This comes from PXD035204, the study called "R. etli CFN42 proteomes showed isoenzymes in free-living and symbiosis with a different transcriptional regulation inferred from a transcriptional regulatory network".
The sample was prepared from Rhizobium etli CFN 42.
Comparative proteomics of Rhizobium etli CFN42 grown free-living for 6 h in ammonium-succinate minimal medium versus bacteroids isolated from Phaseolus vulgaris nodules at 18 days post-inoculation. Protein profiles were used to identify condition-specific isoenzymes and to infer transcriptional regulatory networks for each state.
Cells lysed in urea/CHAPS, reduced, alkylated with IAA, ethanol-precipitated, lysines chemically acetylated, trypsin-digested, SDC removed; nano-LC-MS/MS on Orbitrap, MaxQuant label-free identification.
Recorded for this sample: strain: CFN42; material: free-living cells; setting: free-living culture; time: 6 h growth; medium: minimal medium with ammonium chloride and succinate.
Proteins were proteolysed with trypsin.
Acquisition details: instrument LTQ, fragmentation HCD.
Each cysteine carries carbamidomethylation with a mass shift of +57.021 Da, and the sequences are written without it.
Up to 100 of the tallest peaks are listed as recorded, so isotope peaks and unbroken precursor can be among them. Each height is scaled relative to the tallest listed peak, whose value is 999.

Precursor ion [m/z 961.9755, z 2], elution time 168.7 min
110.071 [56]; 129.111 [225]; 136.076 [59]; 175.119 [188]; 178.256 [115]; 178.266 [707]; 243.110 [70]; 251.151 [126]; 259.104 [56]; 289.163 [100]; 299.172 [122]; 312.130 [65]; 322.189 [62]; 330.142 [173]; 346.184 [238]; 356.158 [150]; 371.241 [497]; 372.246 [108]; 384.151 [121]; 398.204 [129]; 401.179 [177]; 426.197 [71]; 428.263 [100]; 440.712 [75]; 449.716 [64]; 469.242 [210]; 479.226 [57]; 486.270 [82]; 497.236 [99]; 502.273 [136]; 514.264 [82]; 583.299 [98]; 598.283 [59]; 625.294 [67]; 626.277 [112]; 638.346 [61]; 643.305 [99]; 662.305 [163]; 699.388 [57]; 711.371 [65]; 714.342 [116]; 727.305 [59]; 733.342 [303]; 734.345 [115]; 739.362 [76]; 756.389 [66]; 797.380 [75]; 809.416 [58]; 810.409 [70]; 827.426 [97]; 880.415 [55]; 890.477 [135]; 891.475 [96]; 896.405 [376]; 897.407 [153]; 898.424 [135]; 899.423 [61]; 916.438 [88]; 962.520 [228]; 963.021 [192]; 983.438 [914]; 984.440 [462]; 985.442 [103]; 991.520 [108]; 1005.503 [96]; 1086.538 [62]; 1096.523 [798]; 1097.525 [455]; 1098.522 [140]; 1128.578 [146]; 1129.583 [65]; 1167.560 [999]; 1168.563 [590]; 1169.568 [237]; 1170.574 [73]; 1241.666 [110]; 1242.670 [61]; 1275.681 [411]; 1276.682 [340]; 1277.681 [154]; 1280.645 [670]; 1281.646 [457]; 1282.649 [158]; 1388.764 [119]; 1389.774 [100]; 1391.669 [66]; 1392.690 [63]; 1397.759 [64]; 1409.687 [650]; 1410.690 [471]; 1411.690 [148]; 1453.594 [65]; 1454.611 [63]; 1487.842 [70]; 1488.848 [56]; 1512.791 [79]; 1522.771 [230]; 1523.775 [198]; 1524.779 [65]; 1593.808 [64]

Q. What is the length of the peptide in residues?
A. Peptide length = 20 residues.

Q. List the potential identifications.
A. ASGNALELALSYACGVGGGR 0.99

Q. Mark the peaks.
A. 136.076 immonium Y, 175.119 y1, 243.110 internal GNA, 259.104 internal SGN, 289.163 y3, 299.172 internal NAL, 312.130 b4-H2O, 330.142 b4, 346.184 y4, 384.151 b5-NH3, 401.179 b5, 486.270 a6, 497.236 b6-NH3, 502.273 y6, 514.264 b6, 625.294 b7-H2O, 626.277 b7-NH3, 643.305 b7, 662.305 y7, 733.342 y8, 734.345 y8 M+1, 739.362 b8-NH3, 756.389 b8, 809.416 b9-H2O, 810.409 b9-NH3, 827.426 b9, 896.405 y9, 897.407 y9 M+1, 983.438 y10, 984.440 y10 M+1, 985.442 y10 M+2, 1096.523 y11, 1097.525 y11 M+1, 1098.522 y11 M+2, 1167.560 y12, 1168.563 y12 M+1, 1169.568 y12 M+2, 1170.574 y12 M+3, 1280.645 y13, 1281.646 y13 M+1, 1282.649 y13 M+2, 1391.669 y14-H2O, 1409.687 y14, 1410.690 y14 M+1, 1411.690 y14 M+2, 1522.771 y15, 1523.775 y15 M+1, 1524.779 y15 M+2, 1593.808 y16